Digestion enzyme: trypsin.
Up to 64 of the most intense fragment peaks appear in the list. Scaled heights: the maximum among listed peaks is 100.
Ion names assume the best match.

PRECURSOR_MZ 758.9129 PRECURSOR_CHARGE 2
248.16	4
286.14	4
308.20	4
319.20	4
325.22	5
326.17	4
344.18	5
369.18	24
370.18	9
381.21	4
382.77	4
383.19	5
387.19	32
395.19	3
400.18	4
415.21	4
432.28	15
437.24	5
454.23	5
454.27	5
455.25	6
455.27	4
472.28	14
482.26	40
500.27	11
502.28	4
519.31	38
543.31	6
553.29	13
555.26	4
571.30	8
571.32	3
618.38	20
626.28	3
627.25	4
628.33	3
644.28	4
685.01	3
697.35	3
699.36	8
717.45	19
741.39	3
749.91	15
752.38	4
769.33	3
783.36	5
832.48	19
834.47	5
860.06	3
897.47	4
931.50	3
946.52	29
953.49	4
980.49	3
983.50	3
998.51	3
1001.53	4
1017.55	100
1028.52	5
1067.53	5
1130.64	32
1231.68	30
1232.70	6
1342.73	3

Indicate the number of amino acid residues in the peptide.
Peptide length = 15 residues.

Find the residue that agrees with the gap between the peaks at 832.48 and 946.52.
Gap: 114.04 | Match: asparagine (N) | Residue mass: 114.04

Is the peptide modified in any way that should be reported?
No.

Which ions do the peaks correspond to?
248.16 y2 +TK | 319.20 y3 +A | 432.28 y4 +L | 519.31 y5 +S | 618.38 y6 +V | 717.45 y7 +V | 832.48 y8 +D | 946.52 y9 +N | 1017.55 y10 +A | 1130.64 y11 +I | 1231.68 y12 +T | 286.14 b3 +GVE | 387.19 b4 +T | 500.27 b5 +I | 571.30 b6 +A | 998.51 b10 | 502.28 y5-17 | 1342.73 y13-18 | 369.18 b4-18 | 482.26 b5-18 | 553.29 b6-18 | 980.49 b10-18 | 1067.53 b11-18 | 472.28 a5 | 543.31 a6 | 749.91 p-18^2 | 400.18 int. ANDV

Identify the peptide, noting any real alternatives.
- GVETIANDVVSLATK (firm)

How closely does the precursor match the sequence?
Theoretical m/z 758.9145; mass error -2.1 ppm.

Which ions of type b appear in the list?
b3, b4, b5, b6 and b10.